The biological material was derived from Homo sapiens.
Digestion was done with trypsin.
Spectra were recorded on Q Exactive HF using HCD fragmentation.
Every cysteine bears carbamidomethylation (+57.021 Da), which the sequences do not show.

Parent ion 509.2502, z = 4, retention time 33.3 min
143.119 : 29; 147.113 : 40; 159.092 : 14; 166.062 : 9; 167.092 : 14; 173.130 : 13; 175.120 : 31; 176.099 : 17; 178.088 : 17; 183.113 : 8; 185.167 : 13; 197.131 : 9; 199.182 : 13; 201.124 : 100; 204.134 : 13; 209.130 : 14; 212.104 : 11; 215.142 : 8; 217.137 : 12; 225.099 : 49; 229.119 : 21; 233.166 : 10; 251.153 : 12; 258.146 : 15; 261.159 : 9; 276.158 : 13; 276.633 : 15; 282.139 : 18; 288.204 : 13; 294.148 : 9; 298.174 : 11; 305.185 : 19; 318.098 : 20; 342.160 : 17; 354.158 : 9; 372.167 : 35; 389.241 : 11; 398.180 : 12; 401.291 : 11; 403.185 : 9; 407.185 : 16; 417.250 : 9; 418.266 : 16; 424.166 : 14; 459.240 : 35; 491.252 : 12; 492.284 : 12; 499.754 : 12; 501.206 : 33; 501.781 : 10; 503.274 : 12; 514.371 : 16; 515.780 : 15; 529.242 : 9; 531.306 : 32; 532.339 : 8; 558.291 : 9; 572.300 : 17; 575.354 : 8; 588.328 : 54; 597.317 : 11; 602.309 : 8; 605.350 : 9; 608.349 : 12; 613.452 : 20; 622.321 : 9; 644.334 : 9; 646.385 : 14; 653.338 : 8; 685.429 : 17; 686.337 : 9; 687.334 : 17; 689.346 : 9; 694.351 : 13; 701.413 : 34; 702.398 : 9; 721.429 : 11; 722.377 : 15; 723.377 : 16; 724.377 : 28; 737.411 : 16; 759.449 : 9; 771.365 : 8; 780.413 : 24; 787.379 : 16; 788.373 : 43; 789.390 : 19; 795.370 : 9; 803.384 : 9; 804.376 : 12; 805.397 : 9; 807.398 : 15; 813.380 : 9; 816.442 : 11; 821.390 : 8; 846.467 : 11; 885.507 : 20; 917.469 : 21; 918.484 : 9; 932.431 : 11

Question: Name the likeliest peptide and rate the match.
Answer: SHFEPNEYIHYDLLEK
Conf.: 0.99
Could also be: none close

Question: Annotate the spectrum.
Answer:
y1 147.113
b2 225.099
y2-H2O 258.146
y2 276.158
b3-H2O 354.158
b3 372.167
y3 389.241
y7 2+ 459.240
b4 501.206
y8 2+ 515.780
y9 2+ 597.317
y6 780.413
y7 917.469